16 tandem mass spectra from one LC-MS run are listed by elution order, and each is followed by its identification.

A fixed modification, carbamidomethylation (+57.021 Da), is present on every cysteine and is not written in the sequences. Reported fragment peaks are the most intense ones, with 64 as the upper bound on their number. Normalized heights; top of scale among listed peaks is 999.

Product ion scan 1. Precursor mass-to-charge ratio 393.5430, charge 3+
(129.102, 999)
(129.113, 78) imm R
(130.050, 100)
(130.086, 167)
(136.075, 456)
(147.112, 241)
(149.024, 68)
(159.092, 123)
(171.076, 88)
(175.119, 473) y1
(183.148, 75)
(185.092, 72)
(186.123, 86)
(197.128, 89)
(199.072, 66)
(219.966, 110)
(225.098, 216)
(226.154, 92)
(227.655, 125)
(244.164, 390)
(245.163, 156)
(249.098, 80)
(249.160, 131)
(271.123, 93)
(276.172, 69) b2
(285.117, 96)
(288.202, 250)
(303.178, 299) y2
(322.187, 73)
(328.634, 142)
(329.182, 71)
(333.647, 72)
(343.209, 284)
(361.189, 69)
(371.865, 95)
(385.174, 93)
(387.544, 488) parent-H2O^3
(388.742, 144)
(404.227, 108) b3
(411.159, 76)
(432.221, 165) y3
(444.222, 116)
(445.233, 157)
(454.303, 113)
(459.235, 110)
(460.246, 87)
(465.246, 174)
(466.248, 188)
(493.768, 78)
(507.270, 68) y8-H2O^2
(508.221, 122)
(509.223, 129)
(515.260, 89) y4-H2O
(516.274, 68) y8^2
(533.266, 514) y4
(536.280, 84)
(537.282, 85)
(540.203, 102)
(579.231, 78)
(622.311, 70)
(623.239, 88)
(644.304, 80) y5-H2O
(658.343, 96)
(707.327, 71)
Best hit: FKQLETEQR
Posterior probability: 0.99
Modifications: none; Formula: C51H83N15O17; Precursor mass error: -1.7 ppm; Organism: Cricetulus griseus

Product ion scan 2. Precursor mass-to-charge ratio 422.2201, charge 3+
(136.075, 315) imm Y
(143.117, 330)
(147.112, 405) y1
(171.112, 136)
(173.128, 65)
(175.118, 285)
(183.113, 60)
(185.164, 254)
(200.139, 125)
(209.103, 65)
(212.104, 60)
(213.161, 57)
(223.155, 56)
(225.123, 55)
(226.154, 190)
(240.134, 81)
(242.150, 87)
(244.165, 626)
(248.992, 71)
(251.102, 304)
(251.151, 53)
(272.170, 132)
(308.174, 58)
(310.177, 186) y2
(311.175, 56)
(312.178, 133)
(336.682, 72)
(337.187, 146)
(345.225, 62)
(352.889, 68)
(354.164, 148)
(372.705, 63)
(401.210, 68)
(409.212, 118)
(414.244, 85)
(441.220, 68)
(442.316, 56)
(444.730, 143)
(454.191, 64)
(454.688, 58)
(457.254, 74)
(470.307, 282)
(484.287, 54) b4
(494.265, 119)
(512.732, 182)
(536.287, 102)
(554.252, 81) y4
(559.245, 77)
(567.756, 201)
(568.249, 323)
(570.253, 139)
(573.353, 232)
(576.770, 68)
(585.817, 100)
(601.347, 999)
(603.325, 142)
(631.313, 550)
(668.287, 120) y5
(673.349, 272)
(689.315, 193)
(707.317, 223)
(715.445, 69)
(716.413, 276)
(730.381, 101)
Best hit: LKNQLNEDYK
Posterior probability: 0.90
Modifications: none; Formula: C55H89N15O19; Precursor mass error: -5.9 ppm

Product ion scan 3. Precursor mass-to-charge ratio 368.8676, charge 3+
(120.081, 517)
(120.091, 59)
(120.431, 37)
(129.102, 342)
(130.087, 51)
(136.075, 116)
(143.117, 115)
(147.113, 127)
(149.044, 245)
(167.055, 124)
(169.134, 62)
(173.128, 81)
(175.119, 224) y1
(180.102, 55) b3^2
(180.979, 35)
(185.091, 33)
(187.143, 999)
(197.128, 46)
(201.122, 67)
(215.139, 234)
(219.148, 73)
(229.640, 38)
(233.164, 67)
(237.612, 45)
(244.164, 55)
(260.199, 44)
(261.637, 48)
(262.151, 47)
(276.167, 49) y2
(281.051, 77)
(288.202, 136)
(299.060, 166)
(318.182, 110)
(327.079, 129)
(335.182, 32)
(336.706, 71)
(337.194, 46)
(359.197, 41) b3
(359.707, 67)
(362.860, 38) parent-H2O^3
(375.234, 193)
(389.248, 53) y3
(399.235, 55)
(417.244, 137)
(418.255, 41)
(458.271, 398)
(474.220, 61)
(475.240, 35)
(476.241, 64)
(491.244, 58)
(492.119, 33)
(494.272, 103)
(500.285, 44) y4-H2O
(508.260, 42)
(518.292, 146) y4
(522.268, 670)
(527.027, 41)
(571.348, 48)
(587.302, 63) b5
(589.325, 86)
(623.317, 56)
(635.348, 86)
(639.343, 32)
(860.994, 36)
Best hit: TKEIDELTR
Posterior probability: 0.90
Modifications: none; Formula: C46H81N13O18; Precursor mass error: -1.2 ppm

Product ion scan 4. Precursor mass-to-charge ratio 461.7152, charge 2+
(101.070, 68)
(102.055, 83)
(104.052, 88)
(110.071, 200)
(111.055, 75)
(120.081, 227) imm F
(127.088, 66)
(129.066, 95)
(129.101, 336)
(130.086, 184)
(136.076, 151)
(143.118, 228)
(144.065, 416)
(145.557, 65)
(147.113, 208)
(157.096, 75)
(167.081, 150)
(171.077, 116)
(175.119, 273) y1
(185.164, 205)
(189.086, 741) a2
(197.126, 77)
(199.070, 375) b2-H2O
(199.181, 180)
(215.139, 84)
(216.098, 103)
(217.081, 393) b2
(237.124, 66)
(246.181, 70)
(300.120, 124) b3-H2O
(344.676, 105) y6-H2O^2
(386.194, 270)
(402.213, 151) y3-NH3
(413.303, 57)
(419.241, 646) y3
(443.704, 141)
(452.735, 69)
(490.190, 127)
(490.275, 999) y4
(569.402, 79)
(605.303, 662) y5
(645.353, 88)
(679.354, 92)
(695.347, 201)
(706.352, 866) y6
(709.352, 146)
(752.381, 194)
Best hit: DTTDAPFR
Posterior probability: 0.99
Modifications: none; Formula: C39H59N11O15; Precursor mass error: -3.6 ppm; Organism: Cricetulus griseus

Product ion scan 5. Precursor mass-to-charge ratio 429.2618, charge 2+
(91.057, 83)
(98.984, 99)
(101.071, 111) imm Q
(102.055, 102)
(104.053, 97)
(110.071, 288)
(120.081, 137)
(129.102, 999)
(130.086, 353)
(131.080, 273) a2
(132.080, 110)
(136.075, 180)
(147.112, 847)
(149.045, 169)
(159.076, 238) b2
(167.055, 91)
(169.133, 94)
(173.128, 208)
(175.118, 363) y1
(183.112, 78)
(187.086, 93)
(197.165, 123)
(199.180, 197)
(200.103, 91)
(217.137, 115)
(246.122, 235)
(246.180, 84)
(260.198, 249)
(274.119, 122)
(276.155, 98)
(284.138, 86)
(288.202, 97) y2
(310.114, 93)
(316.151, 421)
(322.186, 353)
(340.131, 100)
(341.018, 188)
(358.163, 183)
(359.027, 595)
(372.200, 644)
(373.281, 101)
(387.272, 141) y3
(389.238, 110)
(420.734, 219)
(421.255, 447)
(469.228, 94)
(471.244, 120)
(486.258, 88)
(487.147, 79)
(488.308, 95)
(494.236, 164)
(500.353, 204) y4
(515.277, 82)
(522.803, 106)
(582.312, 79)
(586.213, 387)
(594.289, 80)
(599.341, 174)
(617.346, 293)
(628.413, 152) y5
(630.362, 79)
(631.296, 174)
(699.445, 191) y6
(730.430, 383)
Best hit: SAAQIVIR
Posterior probability: 0.90
Modifications: none; Formula: C37H68N12O11; Precursor mass error: -4.7 ppm

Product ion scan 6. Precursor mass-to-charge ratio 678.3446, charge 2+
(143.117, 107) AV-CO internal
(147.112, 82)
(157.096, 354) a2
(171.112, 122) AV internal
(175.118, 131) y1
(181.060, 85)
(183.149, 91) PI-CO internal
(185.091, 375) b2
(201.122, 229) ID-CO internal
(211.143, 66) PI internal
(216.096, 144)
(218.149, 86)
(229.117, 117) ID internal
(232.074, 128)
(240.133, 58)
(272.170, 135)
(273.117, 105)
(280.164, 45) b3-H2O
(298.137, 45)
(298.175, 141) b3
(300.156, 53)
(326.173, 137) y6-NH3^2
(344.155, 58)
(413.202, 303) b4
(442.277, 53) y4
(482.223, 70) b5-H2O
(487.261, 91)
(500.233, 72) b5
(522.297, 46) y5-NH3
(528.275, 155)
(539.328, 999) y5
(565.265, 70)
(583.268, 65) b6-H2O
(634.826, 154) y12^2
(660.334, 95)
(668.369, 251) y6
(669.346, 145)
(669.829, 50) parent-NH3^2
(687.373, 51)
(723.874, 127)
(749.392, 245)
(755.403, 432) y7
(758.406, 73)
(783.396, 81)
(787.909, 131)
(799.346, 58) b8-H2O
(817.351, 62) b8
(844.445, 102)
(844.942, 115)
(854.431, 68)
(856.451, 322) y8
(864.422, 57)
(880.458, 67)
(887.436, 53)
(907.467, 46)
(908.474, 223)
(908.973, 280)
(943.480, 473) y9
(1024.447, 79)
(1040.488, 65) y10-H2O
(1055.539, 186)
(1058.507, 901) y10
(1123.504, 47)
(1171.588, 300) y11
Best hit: SPIDSTSEPPAVR
Posterior probability: 0.99
Modifications: none; Formula: C57H94N16O22; Precursor mass error: +1.3 ppm

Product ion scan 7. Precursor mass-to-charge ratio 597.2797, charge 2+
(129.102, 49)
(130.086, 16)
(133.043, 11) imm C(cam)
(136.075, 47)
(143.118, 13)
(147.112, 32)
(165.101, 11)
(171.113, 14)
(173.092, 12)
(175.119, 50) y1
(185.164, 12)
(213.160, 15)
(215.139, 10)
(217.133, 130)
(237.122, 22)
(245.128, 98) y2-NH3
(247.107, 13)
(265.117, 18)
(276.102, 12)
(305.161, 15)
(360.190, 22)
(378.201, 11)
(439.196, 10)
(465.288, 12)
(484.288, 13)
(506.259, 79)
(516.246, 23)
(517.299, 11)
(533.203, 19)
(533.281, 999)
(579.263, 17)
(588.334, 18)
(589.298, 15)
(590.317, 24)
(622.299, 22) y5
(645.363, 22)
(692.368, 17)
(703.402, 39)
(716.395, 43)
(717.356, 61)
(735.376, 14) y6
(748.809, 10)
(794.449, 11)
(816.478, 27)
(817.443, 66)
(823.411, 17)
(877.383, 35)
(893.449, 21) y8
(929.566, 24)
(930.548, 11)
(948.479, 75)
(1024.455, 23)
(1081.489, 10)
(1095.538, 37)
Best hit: NGESALSCLSR
Posterior probability: 0.90
Modifications: only the fixed ones; Formula: C46H80N16O19S; Precursor mass error: -4.8 ppm; Organism: Cricetulus griseus
Probable second peptide in the scan: VAFCGAVEEGR/2 at m/z 597.78, with b2 171.113, y5 589.298, y7 717.356, y8 877.383, y9 1024.455

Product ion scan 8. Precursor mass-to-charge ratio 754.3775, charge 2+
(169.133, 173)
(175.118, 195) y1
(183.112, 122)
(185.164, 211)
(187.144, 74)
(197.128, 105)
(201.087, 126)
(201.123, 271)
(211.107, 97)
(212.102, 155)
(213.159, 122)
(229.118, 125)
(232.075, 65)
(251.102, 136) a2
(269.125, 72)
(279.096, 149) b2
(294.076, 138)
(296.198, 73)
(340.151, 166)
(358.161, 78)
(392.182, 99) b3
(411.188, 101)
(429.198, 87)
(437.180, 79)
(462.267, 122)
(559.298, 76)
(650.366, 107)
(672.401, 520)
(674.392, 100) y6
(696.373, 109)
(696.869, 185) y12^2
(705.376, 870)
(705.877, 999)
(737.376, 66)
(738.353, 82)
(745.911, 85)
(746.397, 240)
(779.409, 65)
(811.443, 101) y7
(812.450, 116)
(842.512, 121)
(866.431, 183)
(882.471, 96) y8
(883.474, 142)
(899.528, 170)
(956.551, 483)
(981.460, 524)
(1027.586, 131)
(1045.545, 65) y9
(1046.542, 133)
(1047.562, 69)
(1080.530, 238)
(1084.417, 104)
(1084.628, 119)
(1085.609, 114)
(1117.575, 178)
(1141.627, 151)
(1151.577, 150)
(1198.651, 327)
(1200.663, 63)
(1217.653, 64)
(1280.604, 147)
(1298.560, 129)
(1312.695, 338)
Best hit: DYIAYAHSTITPR
Posterior probability: 0.90
Modifications: none; Formula: C68H102N18O21; Precursor mass error: -4.1 ppm

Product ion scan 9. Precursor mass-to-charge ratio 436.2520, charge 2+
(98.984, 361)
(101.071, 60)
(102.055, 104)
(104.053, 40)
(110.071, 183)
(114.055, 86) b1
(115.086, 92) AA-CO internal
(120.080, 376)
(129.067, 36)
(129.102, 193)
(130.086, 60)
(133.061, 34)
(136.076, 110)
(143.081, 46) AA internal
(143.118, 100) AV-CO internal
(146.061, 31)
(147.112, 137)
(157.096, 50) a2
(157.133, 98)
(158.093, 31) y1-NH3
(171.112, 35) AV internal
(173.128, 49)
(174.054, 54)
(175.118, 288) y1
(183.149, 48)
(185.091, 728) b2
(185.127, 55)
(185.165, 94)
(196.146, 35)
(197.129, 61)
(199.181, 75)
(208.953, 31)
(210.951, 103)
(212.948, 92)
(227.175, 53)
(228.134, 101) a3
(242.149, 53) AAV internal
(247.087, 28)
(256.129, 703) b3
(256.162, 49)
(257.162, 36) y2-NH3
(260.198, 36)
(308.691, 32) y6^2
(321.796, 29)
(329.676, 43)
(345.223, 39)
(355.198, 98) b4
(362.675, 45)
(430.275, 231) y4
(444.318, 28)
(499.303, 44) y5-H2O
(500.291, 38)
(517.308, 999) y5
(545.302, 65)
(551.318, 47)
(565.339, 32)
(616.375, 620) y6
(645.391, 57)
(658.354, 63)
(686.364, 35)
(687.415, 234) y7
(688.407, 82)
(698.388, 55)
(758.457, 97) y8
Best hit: (ac)-AAAVSGVVR
Posterior probability: 0.99
Modifications: acetylation on the N-terminus; Formula: C37H66N12O12; Precursor mass error: -3.3 ppm

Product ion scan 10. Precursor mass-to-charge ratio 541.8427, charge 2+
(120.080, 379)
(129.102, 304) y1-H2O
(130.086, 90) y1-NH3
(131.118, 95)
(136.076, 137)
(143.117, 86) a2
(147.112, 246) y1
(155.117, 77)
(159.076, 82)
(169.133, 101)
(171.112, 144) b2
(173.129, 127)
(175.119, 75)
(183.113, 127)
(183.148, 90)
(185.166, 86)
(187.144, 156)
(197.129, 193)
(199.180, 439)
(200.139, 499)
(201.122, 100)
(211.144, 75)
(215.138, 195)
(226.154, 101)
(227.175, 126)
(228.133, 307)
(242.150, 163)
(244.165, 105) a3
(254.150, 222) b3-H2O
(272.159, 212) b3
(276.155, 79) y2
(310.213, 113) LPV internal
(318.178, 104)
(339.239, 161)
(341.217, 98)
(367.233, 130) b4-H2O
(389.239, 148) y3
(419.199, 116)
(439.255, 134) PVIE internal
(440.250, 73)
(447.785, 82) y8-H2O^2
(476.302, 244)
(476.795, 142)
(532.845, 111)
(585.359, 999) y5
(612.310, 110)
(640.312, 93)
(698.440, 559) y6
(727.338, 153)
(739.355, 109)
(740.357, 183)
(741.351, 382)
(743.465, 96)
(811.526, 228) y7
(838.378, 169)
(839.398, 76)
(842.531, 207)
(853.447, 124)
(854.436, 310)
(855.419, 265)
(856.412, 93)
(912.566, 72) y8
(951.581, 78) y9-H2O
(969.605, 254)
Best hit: LGTLLPVIEK
Posterior probability: 0.99
Modifications: none; Formula: C51H91N11O14; Precursor mass error: -3.6 ppm

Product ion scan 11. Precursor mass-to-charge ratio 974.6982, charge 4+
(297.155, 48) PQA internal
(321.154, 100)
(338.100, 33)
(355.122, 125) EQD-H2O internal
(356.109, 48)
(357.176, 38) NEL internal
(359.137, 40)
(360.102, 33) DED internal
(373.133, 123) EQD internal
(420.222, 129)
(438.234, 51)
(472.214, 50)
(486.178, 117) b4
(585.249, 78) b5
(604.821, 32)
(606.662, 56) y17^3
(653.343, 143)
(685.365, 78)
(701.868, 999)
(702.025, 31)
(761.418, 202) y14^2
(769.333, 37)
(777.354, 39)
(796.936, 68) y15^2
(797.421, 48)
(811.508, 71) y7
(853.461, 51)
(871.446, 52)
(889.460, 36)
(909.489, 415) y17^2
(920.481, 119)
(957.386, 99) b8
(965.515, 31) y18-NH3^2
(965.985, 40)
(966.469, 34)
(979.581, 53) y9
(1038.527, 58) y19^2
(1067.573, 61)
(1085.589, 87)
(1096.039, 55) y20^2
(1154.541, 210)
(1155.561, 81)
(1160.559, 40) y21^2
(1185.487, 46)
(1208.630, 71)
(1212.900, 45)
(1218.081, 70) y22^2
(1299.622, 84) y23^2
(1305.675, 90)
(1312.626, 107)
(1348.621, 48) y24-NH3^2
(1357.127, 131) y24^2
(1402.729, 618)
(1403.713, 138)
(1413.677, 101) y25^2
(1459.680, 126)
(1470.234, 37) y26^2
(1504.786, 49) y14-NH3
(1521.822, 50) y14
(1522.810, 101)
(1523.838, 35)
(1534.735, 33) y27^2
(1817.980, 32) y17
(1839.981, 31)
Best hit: (ac)-AEQDVENELLDYDEDEEPQAPQESTPAPPKKDVK
Posterior probability: 0.90
Modifications: acetylation on the N-terminus; Formula: C166H255N41O67; Precursor mass error: -4.4 ppm

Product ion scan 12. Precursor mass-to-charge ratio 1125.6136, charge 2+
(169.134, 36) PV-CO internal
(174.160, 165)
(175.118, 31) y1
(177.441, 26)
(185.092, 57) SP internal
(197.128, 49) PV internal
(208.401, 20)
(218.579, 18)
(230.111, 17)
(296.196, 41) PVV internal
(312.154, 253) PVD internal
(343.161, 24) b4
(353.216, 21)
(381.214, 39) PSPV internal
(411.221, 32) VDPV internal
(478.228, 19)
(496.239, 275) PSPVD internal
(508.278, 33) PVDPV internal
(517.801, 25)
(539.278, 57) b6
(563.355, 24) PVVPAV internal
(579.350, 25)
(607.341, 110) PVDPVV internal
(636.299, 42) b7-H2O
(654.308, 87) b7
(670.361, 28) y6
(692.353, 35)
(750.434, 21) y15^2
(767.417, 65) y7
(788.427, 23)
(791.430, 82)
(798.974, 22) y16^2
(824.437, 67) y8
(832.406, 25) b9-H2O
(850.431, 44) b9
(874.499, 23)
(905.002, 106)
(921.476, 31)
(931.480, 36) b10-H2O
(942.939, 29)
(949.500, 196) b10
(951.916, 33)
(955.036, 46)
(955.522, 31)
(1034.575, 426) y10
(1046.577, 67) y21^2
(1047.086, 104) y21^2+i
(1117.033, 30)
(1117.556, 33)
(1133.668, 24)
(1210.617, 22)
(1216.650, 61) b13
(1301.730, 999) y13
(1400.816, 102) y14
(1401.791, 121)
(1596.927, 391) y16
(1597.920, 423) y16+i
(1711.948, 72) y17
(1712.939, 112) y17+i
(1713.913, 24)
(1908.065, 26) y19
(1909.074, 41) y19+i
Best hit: ASPSPVDPVVPAVPIGPPPPGFR
Posterior probability: 0.99
Modifications: none; Formula: C106H164N26O28; Precursor mass error: -3.6 ppm; Organism: Cricetulus griseus

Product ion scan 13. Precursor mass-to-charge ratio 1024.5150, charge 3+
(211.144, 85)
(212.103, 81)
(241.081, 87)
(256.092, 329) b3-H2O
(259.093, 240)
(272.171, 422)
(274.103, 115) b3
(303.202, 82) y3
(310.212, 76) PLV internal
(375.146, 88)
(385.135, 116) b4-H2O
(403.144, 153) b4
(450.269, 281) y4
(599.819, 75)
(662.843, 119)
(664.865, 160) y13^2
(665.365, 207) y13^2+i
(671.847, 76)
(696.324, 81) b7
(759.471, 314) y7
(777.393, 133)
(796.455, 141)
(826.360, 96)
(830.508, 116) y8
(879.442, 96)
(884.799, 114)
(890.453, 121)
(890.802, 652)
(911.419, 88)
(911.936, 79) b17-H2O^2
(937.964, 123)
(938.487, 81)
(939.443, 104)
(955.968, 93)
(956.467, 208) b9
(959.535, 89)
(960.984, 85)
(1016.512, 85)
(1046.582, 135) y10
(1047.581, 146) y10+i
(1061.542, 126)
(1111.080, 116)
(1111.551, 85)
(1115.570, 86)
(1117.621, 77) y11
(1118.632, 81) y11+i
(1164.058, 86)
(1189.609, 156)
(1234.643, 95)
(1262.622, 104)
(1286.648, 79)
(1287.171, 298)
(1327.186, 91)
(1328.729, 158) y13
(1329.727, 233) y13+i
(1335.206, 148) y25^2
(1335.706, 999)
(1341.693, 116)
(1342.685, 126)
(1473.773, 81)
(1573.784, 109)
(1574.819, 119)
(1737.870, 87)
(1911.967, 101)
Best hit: GSEEPPVFLEIHYTGSPNASEAPLVFVGK
Posterior probability: 0.90
Modifications: none; Formula: C141H211N33O44; Precursor mass error: -1.8 ppm

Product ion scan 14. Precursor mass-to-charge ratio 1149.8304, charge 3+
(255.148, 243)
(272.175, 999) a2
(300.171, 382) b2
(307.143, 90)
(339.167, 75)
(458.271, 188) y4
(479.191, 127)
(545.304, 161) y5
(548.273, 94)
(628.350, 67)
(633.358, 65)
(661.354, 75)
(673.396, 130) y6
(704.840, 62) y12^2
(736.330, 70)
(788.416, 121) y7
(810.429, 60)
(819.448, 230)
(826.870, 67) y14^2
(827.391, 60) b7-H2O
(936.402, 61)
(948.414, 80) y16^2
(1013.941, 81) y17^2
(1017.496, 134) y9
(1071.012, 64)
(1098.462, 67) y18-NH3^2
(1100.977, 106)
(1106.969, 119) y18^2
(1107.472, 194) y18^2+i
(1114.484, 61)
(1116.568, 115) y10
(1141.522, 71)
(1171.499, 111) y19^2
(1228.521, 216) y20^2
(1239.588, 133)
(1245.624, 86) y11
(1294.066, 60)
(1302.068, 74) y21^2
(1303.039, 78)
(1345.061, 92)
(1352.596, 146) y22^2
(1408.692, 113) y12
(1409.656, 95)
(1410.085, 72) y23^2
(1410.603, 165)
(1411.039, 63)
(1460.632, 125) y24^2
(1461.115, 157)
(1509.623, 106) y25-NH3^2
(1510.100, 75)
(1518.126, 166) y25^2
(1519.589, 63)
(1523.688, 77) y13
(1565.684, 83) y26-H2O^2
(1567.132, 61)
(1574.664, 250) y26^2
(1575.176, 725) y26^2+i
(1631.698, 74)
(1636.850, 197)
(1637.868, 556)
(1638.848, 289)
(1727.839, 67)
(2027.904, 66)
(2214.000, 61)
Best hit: WILDTDTFNEWMNEEDYEVNDDKSPVSR
Posterior probability: 0.99
Modifications: none; Formula: C150H215N37O55S; Precursor mass error: -5.5 ppm

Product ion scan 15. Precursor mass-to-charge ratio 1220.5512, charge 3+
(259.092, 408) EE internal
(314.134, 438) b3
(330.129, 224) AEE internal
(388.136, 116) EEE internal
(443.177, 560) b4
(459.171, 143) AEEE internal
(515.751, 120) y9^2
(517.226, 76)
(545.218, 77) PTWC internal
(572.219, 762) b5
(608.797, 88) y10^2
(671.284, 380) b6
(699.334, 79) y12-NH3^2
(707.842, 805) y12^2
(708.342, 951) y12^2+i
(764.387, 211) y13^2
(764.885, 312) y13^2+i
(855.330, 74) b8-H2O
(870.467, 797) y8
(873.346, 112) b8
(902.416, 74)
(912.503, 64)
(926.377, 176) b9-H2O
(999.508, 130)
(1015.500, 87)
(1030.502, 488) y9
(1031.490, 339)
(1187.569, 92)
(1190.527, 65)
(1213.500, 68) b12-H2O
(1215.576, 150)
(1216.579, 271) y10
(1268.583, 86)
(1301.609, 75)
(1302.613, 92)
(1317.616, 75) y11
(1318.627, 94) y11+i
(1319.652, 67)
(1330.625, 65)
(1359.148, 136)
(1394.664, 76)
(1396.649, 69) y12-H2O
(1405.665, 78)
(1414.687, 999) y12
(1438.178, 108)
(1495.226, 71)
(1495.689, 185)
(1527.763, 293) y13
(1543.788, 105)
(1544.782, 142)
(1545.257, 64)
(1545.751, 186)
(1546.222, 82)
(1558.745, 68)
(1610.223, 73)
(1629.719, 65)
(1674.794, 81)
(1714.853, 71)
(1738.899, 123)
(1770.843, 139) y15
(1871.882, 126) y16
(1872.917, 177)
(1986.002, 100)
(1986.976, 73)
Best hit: (ac)-AAEEEVDSADTAGGSGWLTGWLPTWCPTSTSHLK
Posterior probability: 0.90
Modifications: acetylation on the N-terminus; Formula: C160H235N41O56S; Precursor mass error: -5.6 ppm

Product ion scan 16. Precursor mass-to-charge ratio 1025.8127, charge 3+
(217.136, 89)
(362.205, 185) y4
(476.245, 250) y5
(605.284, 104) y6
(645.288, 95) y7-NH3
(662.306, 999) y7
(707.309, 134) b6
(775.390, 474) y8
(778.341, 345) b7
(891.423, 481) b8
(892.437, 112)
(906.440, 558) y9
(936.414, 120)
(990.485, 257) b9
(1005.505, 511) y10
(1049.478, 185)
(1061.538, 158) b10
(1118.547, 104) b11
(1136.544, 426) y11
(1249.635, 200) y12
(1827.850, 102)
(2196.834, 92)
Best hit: MGEFELAIVAGEFTDSEIMVMLGENGTGK
Posterior probability: 0.99
Modifications: none; Formula: C133H211N31O46S3; Precursor mass error: -4.0 ppm

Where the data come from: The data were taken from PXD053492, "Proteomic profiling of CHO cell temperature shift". Sample: Cricetulus griseus. The digesting enzyme was trypsin. Acquisition: HCD on Orbitrap Eclipse.